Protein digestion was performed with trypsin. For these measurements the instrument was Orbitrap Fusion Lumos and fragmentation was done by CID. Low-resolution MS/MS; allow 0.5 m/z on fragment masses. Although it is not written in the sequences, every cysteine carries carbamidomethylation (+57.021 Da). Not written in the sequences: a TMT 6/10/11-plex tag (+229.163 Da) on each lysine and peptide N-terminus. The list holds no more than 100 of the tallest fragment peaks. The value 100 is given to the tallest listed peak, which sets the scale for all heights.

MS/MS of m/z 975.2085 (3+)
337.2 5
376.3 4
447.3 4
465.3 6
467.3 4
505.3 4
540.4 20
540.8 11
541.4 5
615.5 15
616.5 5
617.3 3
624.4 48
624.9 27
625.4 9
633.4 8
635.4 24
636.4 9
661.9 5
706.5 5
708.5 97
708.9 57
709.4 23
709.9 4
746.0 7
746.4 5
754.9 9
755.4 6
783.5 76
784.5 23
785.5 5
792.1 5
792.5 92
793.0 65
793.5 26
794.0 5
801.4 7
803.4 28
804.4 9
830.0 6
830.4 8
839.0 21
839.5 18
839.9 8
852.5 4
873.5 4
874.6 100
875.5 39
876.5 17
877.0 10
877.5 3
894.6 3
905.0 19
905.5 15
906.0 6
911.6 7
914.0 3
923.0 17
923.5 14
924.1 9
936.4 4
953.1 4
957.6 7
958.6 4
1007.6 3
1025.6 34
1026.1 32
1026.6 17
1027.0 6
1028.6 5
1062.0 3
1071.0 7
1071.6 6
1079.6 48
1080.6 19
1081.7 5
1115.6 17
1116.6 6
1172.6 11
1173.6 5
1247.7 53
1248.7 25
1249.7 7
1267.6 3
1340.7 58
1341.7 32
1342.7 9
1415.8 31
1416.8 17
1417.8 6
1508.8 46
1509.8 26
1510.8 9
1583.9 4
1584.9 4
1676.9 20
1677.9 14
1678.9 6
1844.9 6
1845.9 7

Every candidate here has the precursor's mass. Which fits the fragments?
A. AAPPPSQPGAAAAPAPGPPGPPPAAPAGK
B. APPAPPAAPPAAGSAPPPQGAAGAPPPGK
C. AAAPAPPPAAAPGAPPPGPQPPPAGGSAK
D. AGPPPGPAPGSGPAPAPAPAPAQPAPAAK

Option D. How many b and y ions match? 8 for A, 4 for B, 11 for C and 26 for D.

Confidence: 99%
Identified fragments:
m/z 874.6: b(8)
m/z 708.5: y(13)(2+)
m/z 792.5: y(15)(2+)
m/z 783.5: y(6)
m/z 1340.7: b(14)
m/z 1247.7: y(11)
m/z 1079.6: y(9)
m/z 624.4: y(11)(2+)
m/z 1508.8: b(16)
m/z 875.5: b(8) 13C
m/z 1025.6: y(21)(2+)
m/z 1341.7: b(14) 13C
m/z 1415.8: y(13)
m/z 803.4: b(7) or b(17)(2+)
m/z 1509.8: b(16) 13C
m/z 1248.7: y(11) 13C
m/z 635.4: b(13)(2+)
m/z 784.5: y(6) 13C
m/z 839.0: b(18)(2+)
m/z 540.4: y(9)(2+)
m/z 1676.9: b(18)
m/z 1080.6: y(9) 13C
m/z 905.0: y(18)(2+)
m/z 923.0: b(20)(2+)
m/z 1115.6: b(11)
m/z 1416.8: y(13) 13C
m/z 615.5: y(4)
m/z 1677.9: b(18) 13C
m/z 1172.6: b(12)
m/z 877.0: y(17)(2+)
m/z 754.9: b(16)(2+)
m/z 746.0: b(16)-18(2+)
m/z 911.6: y(7)
m/z 1845.9: b(20) 13C
m/z 1071.0: b(23)(2+)
m/z 1844.9: b(20)
m/z 1116.6: b(11) 13C
m/z 830.0: b(18)-18(2+)
m/z 1028.6: b(10)
m/z 1173.6: b(12) 13C
m/z 661.9: b(14)-18(2+)
m/z 706.5: b(6)
m/z 616.5: y(4) 13C
m/z 1584.9: y(15) 13C
m/z 447.3: y(2)
m/z 376.3: y(1)
m/z 1583.9: y(15)
m/z 894.6: y(7)-17
m/z 1062.0: b(23)-18(2+)
m/z 914.0: b(20)-18(2+)